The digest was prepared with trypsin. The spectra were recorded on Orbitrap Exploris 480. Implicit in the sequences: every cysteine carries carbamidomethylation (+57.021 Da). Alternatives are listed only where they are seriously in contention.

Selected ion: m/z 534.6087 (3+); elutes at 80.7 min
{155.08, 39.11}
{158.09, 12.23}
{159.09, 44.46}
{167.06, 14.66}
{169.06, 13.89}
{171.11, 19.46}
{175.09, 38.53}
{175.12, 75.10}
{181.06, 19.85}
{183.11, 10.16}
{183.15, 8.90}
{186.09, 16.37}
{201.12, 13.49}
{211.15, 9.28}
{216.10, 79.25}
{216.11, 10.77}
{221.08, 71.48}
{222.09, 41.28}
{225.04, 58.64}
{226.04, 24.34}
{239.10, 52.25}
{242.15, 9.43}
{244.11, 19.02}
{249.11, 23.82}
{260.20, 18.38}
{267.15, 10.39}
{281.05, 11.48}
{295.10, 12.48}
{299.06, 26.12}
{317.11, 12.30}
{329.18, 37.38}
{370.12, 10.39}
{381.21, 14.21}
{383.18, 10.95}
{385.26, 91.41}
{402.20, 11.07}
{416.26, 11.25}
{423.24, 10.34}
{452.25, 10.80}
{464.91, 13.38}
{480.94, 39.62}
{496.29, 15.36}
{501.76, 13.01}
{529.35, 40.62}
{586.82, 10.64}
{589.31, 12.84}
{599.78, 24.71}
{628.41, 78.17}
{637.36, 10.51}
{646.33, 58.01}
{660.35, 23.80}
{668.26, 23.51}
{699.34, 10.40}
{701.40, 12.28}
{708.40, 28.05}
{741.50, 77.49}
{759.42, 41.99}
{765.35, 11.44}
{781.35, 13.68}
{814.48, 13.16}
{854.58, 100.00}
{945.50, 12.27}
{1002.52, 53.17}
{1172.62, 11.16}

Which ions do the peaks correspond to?
159.09 -> immonium W; 317.11 -> b4; 381.21 -> y3; 452.25 -> y4; 501.76 -> y9(2+); 586.82 -> y11(2+); 589.31 -> y5; 646.33 -> y6; 759.42 -> y7; 945.50 -> y8; 1002.52 -> y9; 1172.62 -> y11

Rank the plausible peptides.
SGDGIAVGWLGHASFK (99%)

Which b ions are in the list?
b4.

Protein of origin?
Photosystem II CP47 reaction center protein (psbB, P37255), residues 332 to 347.

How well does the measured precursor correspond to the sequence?
The mass error is +2.8 ppm, as the calculated m/z is 534.6072.